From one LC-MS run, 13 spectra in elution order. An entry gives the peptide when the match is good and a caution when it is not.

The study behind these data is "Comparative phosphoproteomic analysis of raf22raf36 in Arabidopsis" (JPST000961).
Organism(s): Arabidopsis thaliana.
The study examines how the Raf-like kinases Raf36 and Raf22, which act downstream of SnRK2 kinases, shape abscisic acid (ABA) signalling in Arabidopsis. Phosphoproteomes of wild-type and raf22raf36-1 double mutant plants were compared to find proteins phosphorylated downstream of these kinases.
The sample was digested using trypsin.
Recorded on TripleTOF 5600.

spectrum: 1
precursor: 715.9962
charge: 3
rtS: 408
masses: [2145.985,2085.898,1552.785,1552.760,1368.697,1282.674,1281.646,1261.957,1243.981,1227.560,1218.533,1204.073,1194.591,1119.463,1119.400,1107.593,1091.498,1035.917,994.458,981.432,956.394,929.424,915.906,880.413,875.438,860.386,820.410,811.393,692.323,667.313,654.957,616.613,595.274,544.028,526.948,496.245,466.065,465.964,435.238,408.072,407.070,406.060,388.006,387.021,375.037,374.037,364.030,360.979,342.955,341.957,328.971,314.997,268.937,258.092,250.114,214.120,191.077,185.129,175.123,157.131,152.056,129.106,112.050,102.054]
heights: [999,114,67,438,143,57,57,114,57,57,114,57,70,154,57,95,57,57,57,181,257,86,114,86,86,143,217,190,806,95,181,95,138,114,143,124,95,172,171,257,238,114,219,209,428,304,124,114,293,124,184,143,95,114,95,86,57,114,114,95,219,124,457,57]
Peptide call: ALNQS[Phospho]PSSSSSSLKPC[Carbamidomethyl]PYR
Confidence in the match: strong
Other contenders: ALNQSPS[Phospho]SSSSSLKPC[Carbamidomethyl]PYR [very weak]
Too few site-determining ions to place the modification firmly.
Chemical formula: C86H141N26O34PS | Calculated monoisotopic mass: 2144.9562 Da | Bond coverage: 11 of 18
Ions assigned (top candidate): 175.123 = y1 +R, 435.238 = y3 +PY, 595.274 = y4 +C[Carbamidomethyl], 692.323 = y5 +P, 820.410 = y6 +K, 1194.591 = y10, 1281.646 = y11 +S, 1552.760 = y14 +PSS, 860.386 = y15^2+ +S[Phospho], 616.613 = y16^3+ +Q, 981.432 = y17^2+ +N, 185.129 = b2 +AL, 811.393 = y15-98^2+, 875.438 = y16-98^2+, 915.906 = y16-17^2+, 496.245 = b5-98, 157.131 = a2, 2145.985 = prec

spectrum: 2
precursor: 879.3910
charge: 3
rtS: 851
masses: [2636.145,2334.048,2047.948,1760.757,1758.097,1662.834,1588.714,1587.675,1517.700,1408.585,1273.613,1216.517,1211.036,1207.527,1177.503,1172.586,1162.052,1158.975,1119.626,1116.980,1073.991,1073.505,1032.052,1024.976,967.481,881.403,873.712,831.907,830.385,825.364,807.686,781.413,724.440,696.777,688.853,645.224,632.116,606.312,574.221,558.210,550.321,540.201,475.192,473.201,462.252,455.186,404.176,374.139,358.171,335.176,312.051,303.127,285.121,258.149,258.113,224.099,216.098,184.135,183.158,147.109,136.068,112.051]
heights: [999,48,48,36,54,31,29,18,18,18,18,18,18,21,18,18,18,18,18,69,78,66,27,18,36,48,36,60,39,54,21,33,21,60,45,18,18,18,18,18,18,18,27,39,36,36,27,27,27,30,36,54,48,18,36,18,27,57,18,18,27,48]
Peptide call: SGASTSGGGDVGDASAYQSRPS[Phospho]VSVEK
Confidence in the match: moderate
Other contenders: SGASTSGGGDVGDASAYQS[Phospho]RPSVSVEK [very weak]
Too few site-determining ions to place the modification firmly.
Ions assigned (top candidate): 147.109 = y1 +K, 462.252 = y4 +SVE, 825.364 = y7 +PS[Phospho]V, 1517.700 = y13, 1588.714 = y14 +A, 1760.757 = y16 +GD, 1116.980 = y22^2+, 2334.048 = y23 +T, 1211.036 = y24^2+ +S, 807.686 = y24^3+, 216.098 = b3 +SGA, 303.127 = b4 +S, 404.176 = b5 +T, 258.149 = y2-18, 1662.834 = y16-98, 831.907 = y16-98^2+, 967.481 = y19-98^2+, 2047.948 = y21-98, 1158.975 = y23-17^2+, 1162.052 = y24-98^2+, 285.121 = b4-18, 473.201 = b6-18, 873.712 = prec-17^3+

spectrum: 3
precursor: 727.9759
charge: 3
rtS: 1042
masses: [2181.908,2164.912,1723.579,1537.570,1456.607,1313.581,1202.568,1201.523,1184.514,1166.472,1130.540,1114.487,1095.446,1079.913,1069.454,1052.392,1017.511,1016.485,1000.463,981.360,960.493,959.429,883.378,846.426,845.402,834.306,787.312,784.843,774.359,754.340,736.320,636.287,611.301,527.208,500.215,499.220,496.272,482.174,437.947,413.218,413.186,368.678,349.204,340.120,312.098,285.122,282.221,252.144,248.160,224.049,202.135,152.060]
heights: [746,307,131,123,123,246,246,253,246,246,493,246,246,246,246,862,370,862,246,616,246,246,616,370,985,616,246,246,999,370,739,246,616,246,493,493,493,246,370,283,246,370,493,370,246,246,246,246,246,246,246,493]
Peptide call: RGSES[Phospho]PGTEANGNAYDFTTK
Confidence in the match: strong
Other contenders: RGS[Phospho]ESPGTEANGNAYDFTTK [very weak]
Too few site-determining ions to place the modification firmly.
Chemical formula: C87H133N26O38P | Calculated monoisotopic mass: 2180.9012 Da | Bond coverage: 9 of 19
Ions assigned (top candidate): 248.160 = y2 +TK, 349.204 = y3 +T, 496.272 = y4 +F, 611.301 = y5 +D, 774.359 = y6 +Y, 845.402 = y7 +A, 959.429 = y8 +N, 1201.523 = y11 +ANG, 981.360 = b9, 1052.392 = b10 +A, 500.215 = y9-17^2+, 1184.514 = y11-17, 1313.581 = y12-17, 736.320 = y14-17^2+, 784.843 = y15-17^2+, 499.220 = b5-98, 754.340 = b8-98, 834.306 = b8-18, 883.378 = b9-98, 482.174 = b9-18^2+, 527.208 = internal-YDFT

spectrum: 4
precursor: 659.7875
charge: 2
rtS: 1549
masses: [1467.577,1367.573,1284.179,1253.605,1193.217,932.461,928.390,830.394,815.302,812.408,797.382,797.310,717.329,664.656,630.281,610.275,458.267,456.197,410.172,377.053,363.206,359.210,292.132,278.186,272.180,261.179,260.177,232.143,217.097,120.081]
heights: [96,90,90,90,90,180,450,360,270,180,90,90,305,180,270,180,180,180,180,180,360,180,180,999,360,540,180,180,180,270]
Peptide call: FSGVLSS[Phospho]SDSPR
Confidence in the match: very weak
Other contenders: FSGVLSSS[Phospho]DSPR [very weak]; FSGVLSSSDS[Phospho]PR [very weak]
Too few site-determining ions to place the modification firmly.
Ions assigned (top candidate): 359.210 = y3 +SPR, 815.302 = y7, 928.390 = y8 +L, 292.132 = b3 +FSG, 630.281 = y6-98, 717.329 = y7-98, 830.394 = y8-98, 217.097 = b2-18, 120.081 = imm. F

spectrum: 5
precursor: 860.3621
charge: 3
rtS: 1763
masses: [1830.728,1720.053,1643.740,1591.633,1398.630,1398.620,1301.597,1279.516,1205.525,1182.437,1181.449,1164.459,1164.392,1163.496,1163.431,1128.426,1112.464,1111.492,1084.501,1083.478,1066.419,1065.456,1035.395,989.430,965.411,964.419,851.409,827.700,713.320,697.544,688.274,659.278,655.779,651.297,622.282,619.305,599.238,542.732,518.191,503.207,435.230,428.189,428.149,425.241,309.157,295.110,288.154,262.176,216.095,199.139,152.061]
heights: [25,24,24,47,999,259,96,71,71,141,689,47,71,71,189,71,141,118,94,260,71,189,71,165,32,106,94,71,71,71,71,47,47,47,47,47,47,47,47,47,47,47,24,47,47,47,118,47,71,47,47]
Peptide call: SASQAENS[Phospho]PTQPPSQSNTDHFPTA
Confidence in the match: very weak
Other contenders: S[Phospho]ASQAENSPTQPPSQSNTDHFPTA [very weak]; SAS[Phospho]QAENSPTQPPSQSNTDHFPTA [very weak]
Too few site-determining ions to place the modification firmly.
Ions assigned (top candidate): 288.154 = y3 +PTA, 435.230 = y4 +F, 989.430 = y9, 1301.597 = y12 +PSQ, 651.297 = y12^2+, 1398.630 = y13 +P, 1181.449 = b11, 1035.395 = b10-18, 1083.478 = b11-98, 1163.431 = b11-18, 827.700 = prec-98^3+

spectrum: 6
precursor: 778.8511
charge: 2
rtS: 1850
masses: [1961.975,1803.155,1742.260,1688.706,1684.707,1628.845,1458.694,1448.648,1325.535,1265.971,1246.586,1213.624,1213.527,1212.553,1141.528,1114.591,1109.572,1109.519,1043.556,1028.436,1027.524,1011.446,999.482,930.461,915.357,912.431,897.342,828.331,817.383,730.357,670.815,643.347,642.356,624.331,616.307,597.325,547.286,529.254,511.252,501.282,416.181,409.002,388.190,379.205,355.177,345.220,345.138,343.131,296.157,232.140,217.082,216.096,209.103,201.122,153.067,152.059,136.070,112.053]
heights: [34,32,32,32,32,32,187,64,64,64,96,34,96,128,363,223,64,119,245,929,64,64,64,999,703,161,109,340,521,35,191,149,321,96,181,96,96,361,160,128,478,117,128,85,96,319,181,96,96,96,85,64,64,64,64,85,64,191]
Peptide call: TDQAILSNS[Phospho]SDLGR
Confidence in the match: very strong
Chemical formula: C59H102N19O28P | Calculated monoisotopic mass: 1555.6879 Da | Bond coverage: 9 of 13
Ions assigned: 232.140 = y2 +GR, 345.220 = y3 +L, 547.286 = y5 +SD, 828.331 = y7 +NS[Phospho], 915.357 = y8 +S, 1028.436 = y9 +L, 1141.528 = y10 +I, 1212.553 = y11 +A, 670.815 = y12^2+ +Q, 217.082 = b2 +TD, 345.138 = b3 +Q, 416.181 = b4 +A, 529.254 = b5 +I, 642.356 = b6 +L, 616.307 = y6-98, 730.357 = y7-98, 817.383 = y8-98, 897.342 = y8-18, 930.461 = y9-98, 1043.556 = y10-98, 1114.591 = y11-98, 511.252 = b5-18, 624.331 = b6-18, 912.431 = b9-98, 999.482 = b10-98, 201.122 = internal-LS

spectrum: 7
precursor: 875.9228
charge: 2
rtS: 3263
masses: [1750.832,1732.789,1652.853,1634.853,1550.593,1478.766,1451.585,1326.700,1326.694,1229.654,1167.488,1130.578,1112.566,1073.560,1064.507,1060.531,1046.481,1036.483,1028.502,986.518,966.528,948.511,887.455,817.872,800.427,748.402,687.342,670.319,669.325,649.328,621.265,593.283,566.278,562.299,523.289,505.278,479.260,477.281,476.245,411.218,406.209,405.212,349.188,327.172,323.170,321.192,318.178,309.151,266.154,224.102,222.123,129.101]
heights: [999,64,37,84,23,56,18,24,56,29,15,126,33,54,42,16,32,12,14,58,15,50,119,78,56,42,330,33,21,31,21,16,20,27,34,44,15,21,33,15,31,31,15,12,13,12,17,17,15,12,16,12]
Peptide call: GVTS[Phospho]PVGSVSLPNASNGK
Confidence in the match: strong
Other contenders: GVT[Phospho]SPVGSVSLPNASNGK [very weak]
Too few site-determining ions to place the modification firmly.
Chemical formula: C70H120N21O29P | Calculated monoisotopic mass: 1749.8298 Da | Bond coverage: 11 of 17
Ions assigned (top candidate): 318.178 = y3 +NGK, 405.212 = y4 +S, 476.245 = y5 +A, 687.342 = y7 +PN, 800.427 = y8 +L, 887.455 = y9 +S, 986.518 = y10 +V, 1073.560 = y11 +S, 1130.578 = y12 +G, 1229.654 = y13 +V, 1326.700 = y14 +P, 621.265 = b6, 1064.507 = b11, 669.325 = y7-18, 670.319 = y7-17, 1112.566 = y12-18, 327.172 = b4-98, 523.289 = b6-98, 966.528 = b11-98, 1046.481 = b11-18, 129.101 = a2, 1750.832 = prec

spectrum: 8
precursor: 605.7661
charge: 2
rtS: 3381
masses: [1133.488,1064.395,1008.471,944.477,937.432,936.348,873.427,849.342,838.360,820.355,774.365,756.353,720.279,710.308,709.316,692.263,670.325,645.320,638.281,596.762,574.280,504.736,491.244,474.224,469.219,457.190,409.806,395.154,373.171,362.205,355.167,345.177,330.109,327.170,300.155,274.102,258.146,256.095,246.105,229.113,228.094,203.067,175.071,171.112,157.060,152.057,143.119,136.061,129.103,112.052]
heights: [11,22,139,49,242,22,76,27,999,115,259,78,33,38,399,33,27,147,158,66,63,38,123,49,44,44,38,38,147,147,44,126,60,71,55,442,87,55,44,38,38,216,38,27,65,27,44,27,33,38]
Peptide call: SDAVEAM[Oxidation]ESQK
Confidence in the match: very strong
Chemical formula: C47H79N13O22S | Calculated monoisotopic mass: 1209.5183 Da | Bond coverage: 8 of 10
Ions assigned: 362.205 = y3 +SQK, 491.244 = y4 +E, 638.281 = y5 +M[Oxidation], 709.316 = y6 +A, 355.167 = y6^2+, 838.360 = y7 +E, 937.432 = y8 +V, 469.219 = y8^2+, 1008.471 = y9 +A, 504.736 = y9^2+, 203.067 = b2 +SD, 274.102 = b3 +A, 373.171 = b4 +V, 720.279 = b7 +EAM[Oxidation], 849.342 = b8 +E, 936.348 = b9 +S, 129.103 = y1-18, 258.146 = y2-17, 345.177 = y3-17, 474.224 = y4-17, 574.280 = y5-64, 645.320 = y6-64, 774.365 = y7-64, 820.355 = y7-18, 873.427 = y8-64, 256.095 = b3-18, 175.071 = a2, 246.105 = a3, 596.762 = prec-18^2+, 143.119 = internal-AV-28, 171.112 = internal-AV, 300.155 = internal-AVE

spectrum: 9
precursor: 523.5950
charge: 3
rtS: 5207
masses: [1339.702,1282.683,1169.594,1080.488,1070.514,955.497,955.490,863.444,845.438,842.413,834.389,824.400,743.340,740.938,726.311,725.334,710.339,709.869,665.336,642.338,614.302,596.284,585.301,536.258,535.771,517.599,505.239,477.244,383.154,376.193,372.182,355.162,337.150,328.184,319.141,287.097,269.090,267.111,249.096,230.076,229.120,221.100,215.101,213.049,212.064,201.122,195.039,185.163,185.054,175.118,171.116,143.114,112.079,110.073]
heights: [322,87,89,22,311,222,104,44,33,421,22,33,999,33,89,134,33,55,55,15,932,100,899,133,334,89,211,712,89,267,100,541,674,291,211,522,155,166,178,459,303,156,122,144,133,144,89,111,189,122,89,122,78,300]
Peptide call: DNGIVDLVEHTSNR
Confidence in the match: very strong
Chemical formula: C64H105N21O25 | Calculated monoisotopic mass: 1567.7590 Da | Bond coverage: 11 of 13
Ions assigned: 175.118 = y1 +R, 376.193 = y3 +SN, 477.244 = y4 +T, 614.302 = y5 +H, 743.340 = y6 +E, 372.182 = y6^2+, 842.413 = y7 +V, 955.497 = y8 +L, 1070.514 = y9 +D, 535.771 = y9^2+, 1169.594 = y10 +V, 585.301 = y10^2+, 1282.683 = y11 +I, 1339.702 = y12 +G, 230.076 = b2 +DN, 287.097 = b3 +G, 955.490 = b9, 596.284 = y5-18, 725.334 = y6-18, 726.311 = y6-17, 824.400 = y7-18, 212.064 = b2-18, 213.049 = b2-17, 269.090 = b3-18, 383.154 = b4-17, 710.339 = b7-17, 517.599 = prec-18^3+, 201.122 = internal-DL-28, 229.120 = internal-DL, 267.111 = internal-EH, 110.073 = imm. H

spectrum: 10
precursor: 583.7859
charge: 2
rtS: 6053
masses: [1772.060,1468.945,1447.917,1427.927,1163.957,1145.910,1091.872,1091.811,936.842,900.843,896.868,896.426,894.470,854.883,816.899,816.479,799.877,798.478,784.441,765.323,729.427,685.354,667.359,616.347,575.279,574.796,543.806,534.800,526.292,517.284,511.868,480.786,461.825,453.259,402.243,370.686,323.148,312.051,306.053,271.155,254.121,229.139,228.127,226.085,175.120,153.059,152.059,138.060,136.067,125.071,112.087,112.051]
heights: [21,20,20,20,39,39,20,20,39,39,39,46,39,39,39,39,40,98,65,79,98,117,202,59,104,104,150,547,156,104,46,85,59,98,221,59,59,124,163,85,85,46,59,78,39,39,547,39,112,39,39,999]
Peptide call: NRS[Phospho]LVDVQR
Confidence in the match: very strong
Chemical formula: C44H80N17O18P | Calculated monoisotopic mass: 1165.5605 Da | Bond coverage: 5 of 8
Ions assigned: 175.120 = y1 +R, 402.243 = y3 +VQ, 616.347 = y5 +VD, 729.427 = y6 +L, 896.426 = y7 +S[Phospho], 271.155 = b2 +NR, 765.323 = b6, 254.121 = b2-17, 453.259 = b4-98, 667.359 = b6-98, 894.470 = b8-98, 534.800 = prec-98^2+, 575.279 = prec-17^2+, 112.087 = imm. R-17

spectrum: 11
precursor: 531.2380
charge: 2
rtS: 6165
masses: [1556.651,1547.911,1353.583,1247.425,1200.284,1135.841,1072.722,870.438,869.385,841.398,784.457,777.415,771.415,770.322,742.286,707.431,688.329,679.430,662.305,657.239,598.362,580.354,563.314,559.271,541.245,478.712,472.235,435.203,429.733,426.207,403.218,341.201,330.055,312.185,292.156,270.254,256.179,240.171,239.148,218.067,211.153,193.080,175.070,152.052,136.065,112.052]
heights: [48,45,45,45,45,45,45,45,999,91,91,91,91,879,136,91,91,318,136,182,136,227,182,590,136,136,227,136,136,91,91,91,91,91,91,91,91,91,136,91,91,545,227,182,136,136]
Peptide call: RVM[Oxidation]S[Phospho]SLVSS
Confidence in the match: moderate
Other contenders: RVM[Oxidation]SS[Phospho]LVSS [very weak]
Too few site-determining ions to place the modification firmly.
Ions assigned (top candidate): 193.080 = y2 +SS, 292.156 = y3 +V, 256.179 = b2 +RV, 403.218 = b3 +M[Oxidation], 657.239 = b5 +S[Phospho]S, 770.322 = b6 +L, 869.385 = b7 +V, 435.203 = b7^2+, 478.712 = b8^2+ +S, 175.070 = y2-18, 239.148 = b2-17, 472.235 = b4-98, 559.271 = b5-98, 771.415 = b7-98, 429.733 = b8-98^2+, 841.398 = a7

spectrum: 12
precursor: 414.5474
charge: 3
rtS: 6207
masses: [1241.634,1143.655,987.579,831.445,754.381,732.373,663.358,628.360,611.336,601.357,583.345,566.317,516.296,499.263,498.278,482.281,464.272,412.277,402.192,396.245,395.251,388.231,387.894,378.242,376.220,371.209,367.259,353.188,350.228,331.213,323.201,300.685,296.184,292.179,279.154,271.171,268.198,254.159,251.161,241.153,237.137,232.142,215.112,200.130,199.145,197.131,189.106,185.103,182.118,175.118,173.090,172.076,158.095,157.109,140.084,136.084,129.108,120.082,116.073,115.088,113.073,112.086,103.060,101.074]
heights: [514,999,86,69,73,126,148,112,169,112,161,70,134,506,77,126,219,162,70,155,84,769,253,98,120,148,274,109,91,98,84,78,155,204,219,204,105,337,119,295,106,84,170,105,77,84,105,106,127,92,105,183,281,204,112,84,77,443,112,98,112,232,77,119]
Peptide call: RRVS[Phospho]FQGVGR
Confidence in the match: very strong
Chemical formula: C49H85N20O16P | Calculated monoisotopic mass: 1240.6190 Da | Bond coverage: 8 of 9
Ions assigned: 175.118 = y1 +R, 232.142 = y2 +G, 331.213 = y3 +V, 388.231 = y4 +G, 516.296 = y5 +Q, 663.358 = y6 +F, 157.109 = b2^2+ +RR, 412.277 = b3 +V, 158.095 = y1-17, 215.112 = y2-17, 371.209 = y4-17, 499.263 = y5-17, 732.373 = y7-98, 831.445 = y8-98, 296.184 = b2-17, 395.251 = b3-17, 241.153 = b4-98^2+, 628.360 = b5-98, 1241.634 = prec, 112.086 = imm. R-17, 120.082 = imm. F

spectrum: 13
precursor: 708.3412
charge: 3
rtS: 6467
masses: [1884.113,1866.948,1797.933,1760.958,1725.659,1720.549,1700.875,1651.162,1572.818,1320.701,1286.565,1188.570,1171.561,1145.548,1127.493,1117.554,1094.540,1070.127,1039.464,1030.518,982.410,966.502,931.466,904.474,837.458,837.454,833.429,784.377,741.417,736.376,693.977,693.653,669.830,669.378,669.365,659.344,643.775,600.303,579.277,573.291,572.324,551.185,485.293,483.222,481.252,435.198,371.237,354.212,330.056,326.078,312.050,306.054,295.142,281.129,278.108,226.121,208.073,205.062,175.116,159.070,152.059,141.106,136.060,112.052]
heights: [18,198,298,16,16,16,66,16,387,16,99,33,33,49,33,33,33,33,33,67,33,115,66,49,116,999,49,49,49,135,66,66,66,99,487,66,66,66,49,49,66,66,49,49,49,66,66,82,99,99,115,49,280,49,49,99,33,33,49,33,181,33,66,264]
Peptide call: GTS[Phospho]PQPRPQQEPAPSNPVR
Confidence in the match: strong
Other contenders: GT[Phospho]SPQPRPQQEPAPSNPVR [very weak]
Too few site-determining ions to place the modification firmly.
Chemical formula: C86H140N29O32P | Calculated monoisotopic mass: 2121.9957 Da | Bond coverage: 10 of 18
Ions assigned (top candidate): 175.116 = y1 +R, 371.237 = y3 +PV, 572.324 = y5 +SN, 669.365 = y6 +P, 837.458 = y8 +PA, 966.502 = y9 +E, 1094.540 = y10 +Q, 1572.818 = y14, 1700.875 = y15 +Q, 1797.933 = y16 +P, 326.078 = b3 +GTS[Phospho], 551.185 = b5 +PQ, 1286.565 = b11, 643.775 = b11^2+, 354.212 = y3-17, 1866.948 = y17-98, 931.466 = b9-98, 1188.570 = b11-98, 483.222 = internal-PQQE, 736.376 = internal-PRPQQE